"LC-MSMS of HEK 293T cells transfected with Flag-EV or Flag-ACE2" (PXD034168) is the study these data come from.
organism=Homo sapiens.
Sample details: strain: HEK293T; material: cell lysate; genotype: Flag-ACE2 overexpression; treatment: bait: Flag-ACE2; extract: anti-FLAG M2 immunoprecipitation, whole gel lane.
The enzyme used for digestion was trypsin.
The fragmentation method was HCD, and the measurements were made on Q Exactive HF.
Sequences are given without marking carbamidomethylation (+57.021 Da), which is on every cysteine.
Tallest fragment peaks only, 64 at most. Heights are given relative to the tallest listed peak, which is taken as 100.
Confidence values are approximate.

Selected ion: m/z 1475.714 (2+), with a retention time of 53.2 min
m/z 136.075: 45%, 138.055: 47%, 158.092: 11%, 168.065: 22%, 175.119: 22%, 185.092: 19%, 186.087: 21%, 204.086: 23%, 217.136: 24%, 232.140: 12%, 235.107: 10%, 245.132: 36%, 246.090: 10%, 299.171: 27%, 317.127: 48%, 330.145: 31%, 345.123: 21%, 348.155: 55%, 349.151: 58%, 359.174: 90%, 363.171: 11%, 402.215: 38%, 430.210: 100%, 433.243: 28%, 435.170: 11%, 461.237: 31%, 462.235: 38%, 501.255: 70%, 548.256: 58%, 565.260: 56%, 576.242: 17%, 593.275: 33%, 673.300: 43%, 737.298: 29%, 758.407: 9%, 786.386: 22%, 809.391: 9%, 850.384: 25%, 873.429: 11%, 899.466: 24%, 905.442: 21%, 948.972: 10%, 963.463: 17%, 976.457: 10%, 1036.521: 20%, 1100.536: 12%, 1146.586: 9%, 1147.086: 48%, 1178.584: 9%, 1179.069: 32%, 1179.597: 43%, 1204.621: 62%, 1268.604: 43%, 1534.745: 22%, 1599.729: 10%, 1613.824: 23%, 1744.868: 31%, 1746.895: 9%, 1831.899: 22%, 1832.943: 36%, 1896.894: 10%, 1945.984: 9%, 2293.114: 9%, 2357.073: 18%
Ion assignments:
175.119: y(1) +R
232.140: y(2) +G
565.260: y(4) +M[+15.9949]W
737.298: y(6) +GD
850.384: y(7) +L
963.463: y(8) +L
1100.536: y(9) +H
1268.604: y(11) +PA
1178.584: y(21)^2+
245.132: b(2) +LM
359.174: b(3) +N
430.210: b(4) +A
593.275: b(5) +Y
158.092: y(1)-NH3
501.255: y(4)-CH4SO
786.386: y(7)-CH4SO
899.466: y(8)-CH4SO
1204.621: y(11)-CH4SO
1534.745: y(14)-CH4SO
1146.586: y(21)-CH4SO^2+
576.242: b(5)-NH3
673.300: b(6)-NH3
1831.899: b(17)-NH3
217.136: a(2)
402.215: a(4)
317.127: int(MNA)
330.145: int(YPS-H2O)
348.155: int(YPS)
349.151: int(NAY)
461.237: int(PSYI)
136.075: imm(Y)
1147.086: y(21)-CH4SO^2+ isotope
Candidate sequences:
#1 LMNAYPSYISPIGCLPAHLLGDM[+15.9949]WGR picked at isotope +2 [85%]
Modified residues: oxidation on M23; Chemical formula: C133H202N34O36S3; Calculated monoisotopic mass: 2947.4183 Da; Share of listed intensity explained: 64%; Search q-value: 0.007; Protein match: Angiotensin-converting enzyme 2 (ACE2, Q9BYF1); Residues: 248-273; Measured neutral mass: 2949.413 Da (M+2 peak); Order not fixed by the main ion series: L1-M2, P6-L15, P16-A17, G21-D22, M23-W24